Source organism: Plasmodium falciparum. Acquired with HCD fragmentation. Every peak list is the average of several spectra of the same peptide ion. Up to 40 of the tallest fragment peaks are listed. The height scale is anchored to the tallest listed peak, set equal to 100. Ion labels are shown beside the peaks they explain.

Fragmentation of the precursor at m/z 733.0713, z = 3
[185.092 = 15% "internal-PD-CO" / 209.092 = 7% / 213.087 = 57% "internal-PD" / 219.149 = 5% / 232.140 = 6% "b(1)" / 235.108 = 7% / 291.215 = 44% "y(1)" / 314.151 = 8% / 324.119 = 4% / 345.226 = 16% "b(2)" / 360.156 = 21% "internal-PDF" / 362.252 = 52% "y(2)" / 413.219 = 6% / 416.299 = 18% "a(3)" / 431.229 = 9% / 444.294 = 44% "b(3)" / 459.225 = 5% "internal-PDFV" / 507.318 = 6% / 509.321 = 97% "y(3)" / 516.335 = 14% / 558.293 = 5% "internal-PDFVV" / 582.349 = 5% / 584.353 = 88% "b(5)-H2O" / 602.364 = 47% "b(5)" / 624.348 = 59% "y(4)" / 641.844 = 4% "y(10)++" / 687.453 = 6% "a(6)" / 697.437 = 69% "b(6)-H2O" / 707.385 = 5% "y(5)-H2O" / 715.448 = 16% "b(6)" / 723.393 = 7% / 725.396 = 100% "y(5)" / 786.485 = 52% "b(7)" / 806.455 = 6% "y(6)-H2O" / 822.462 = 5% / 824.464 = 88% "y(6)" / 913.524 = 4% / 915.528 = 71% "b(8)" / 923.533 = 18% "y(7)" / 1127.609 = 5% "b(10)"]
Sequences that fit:
- [iTRAQ4plex]-SLVASLAEPDFVVTDFAK[iTRAQ4plex] - very strong
Modified residues: an iTRAQ 4-plex tag on the N-terminus and an iTRAQ 4-plex tag on K18
Formula: C96[13C]6H161N21[15N]2O30
Monoisotopic mass: 2196.1922 Da
Explained intensity: 92%
Cleavages seen: 15 of 17
Order not fixed by the main ion series: A4-S5, P9-D10